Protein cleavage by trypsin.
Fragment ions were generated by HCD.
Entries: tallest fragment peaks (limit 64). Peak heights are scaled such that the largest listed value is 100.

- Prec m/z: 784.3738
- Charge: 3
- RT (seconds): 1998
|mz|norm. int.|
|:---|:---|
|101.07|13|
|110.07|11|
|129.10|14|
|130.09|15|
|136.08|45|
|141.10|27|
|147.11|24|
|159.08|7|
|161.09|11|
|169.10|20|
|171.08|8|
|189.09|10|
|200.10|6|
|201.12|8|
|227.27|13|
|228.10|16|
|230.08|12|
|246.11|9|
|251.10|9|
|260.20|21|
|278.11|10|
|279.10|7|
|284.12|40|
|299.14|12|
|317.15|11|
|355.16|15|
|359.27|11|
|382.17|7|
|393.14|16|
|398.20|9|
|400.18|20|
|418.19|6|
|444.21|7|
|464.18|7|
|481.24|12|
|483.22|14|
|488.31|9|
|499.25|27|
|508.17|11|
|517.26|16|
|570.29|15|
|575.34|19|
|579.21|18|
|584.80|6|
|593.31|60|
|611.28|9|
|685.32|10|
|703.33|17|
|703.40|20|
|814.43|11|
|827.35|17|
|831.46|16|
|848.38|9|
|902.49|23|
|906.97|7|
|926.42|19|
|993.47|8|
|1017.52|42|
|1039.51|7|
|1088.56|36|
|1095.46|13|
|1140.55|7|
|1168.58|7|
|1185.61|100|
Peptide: TSGATVADYNDAPADAQQSEVLK, firm
Error: +3.0 ppm; Explained intensity: 87%; Backbone bonds with an ion: 18 of 22; Neutral mass: 2350.100 Da; Specificity: one end was not made by the enzyme; Residues whose order the peaks leave open: T1-S2, A7-D8, Y9-D11
Matched peaks: {"imm. Q": 101.07, "y1-H2O": 129.10, "y1-NH3": 130.09, "imm. Y": 136.08, "AP-CO internal": 141.10, "y1": 147.11, "a2": 161.09, "AP internal": 169.10, "b2-H2O": 171.08, "b2": 189.09, "AQ internal": 200.10, "TV internal": 201.12, "b3-H2O": 228.10, "ND internal": 230.08, "b3": 246.11, "DY-CO internal": 251.10, "y2": 260.20, "YN internal": 278.11, "DY internal": 279.10, "DAP internal": 284.12, "b4-H2O": 299.14, "b4": 317.15, "DAPA internal": 355.16, "y3": 359.27, "DYN internal": 393.14, "b5-H2O": 400.18, "b5": 418.19, "QSEV internal": 444.21, "ADYN internal": 464.18, "PADAQ internal": 483.22, "y4": 488.31, "b6-H2O": 499.25, "DYND internal": 508.17, "b6": 517.26, "b7-H2O": 570.29, "y5": 575.34, "y11-NH3++": 584.80, "y11++": 593.31, "PADAQQ internal": 611.28, "b8-H2O": 685.32, "b8": 703.33, "y6": 703.40, "y7-NH3": 814.43, "y7": 831.46, "b9-H2O": 848.38, "y8": 902.49, "y9": 1017.52, "y10": 1088.56, "b11": 1095.46, "y11-NH3": 1168.58, "y11": 1185.61}